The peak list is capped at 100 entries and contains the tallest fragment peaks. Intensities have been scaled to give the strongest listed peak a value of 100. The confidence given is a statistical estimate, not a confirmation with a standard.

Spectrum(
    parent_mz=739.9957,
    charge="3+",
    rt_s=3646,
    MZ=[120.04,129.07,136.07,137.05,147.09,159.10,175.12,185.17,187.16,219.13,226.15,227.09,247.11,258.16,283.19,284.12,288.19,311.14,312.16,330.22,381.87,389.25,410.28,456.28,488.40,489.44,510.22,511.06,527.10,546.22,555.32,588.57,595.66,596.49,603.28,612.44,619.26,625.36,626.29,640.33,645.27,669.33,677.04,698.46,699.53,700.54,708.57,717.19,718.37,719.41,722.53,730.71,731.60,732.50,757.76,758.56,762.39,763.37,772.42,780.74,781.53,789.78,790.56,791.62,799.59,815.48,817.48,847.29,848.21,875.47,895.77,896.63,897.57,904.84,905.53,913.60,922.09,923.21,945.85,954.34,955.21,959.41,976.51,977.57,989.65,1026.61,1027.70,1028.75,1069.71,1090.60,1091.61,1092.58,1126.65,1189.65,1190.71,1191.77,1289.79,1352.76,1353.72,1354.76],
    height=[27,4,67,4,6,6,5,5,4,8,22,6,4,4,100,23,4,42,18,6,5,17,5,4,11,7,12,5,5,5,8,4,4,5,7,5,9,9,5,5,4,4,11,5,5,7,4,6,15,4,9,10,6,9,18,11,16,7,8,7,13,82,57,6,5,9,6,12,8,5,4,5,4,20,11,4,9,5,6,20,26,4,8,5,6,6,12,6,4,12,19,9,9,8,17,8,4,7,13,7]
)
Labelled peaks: 147.09: y1 +K, 510.22: y4 +SM(+15.99)E, 625.36: y5 +D, 762.39: y6 +H, 875.47: y7 +L, 976.51: y8 +T, 1091.61: y9 +N(+0.98), 1190.71: y10 +V, 1353.72: y11 +Y, 789.78: y13++ +PQ, 904.84: y15++ +DD, 954.34: y16++ +V, 311.14: b2 +YF, 410.28: b3 +V, 640.33: b5 +DD, 732.50: y12-H2O++, 283.19: a2, 847.29: y14++ or b7-H2O, 120.04: immonium F, 136.07: immonium Y, 511.06: y4 13C, 763.37: y6 13C, 977.57: y8 13C, 1092.58: y9 13C, 1191.77: y10 13C, 1354.76: y11 13C
Likeliest peptide: YFVDDPQYVN(+0.98)TLHDSM(+15.99)EK
Confidence: probable
Modifications: deamidation on N10 and oxidation on M16
Molecular formula: C98H140N22O35S
Monoisotopic mass: 2216.9572 Da
Intensity explained: 47%
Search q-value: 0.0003
Measured neutral mass: 2216.965 Da

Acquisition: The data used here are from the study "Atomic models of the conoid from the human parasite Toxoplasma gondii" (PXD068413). Source species: Toxoplasma gondii. Protease: trypsin. MS instrument: Orbitrap Eclipse. Fragment masses are of low resolution, good to about 0.5 m/z.